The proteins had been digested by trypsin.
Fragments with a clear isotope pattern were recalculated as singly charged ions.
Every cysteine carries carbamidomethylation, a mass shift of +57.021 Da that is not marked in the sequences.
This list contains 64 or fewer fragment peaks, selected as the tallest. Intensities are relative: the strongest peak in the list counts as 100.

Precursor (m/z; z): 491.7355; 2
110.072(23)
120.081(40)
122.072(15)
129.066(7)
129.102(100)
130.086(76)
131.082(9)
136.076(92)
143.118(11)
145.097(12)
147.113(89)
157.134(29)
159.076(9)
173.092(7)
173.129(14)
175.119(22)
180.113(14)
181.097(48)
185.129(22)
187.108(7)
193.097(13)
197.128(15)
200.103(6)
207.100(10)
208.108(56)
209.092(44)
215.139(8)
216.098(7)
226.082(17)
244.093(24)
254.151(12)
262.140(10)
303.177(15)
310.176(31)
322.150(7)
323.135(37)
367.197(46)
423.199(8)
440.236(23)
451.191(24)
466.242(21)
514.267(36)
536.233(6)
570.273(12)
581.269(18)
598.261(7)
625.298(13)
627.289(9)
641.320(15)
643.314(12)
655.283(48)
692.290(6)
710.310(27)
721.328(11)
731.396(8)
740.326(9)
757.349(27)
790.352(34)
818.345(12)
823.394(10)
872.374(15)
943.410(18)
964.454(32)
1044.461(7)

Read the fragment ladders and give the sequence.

The 2+ precursor ion, m/z 491.7355, has neutral mass 981.456 Da.

y ladder (C-terminus first), start = water + proton (19.018):
y1 147.113: +128.095 = K
y2 310.176: +163.063 = Y
y3 367.197: +57.021 = G
y4 514.267: +147.070 = F
y5 643.314: +129.047 = E
y6 757.349: +114.035 = N
Delta (MH+ - last y): 225.11 = a gap that fits P + Q (order open)

Combined: [225.11 Da]NEFGYK. These steps give only the mass of each gap.

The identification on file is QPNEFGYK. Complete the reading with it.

225.11 Da is QP, whose residues add up to 225.111.
The whole peptide comes to 981.456 Da, against 981.456 measured.

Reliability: 0.99
Fragment annotation: y1-H2O at 129.10 | imm. Y at 136.08 | y1 at 147.11 | y1-NH3 at 130.09 | b2-H2O at 208.11 | b6-H2O at 655.28 | y3 at 367.20 | b2-NH3 at 209.09 | imm. F at 120.08 | b3-NH3 at 323.14 | y4 at 514.27 | y2 at 310.18 | y6 at 757.35 | int. NE at 244.09 | b4-H2O at 451.19 | int. NE-H2O at 226.08 | y5-H2O at 625.30 | y5 at 643.31 | b7-H2O at 818.35 | y6-NH3 at 740.33 | int. NE-CO at 216.10 | b3-H2O at 322.15 | b5-H2O at 598.26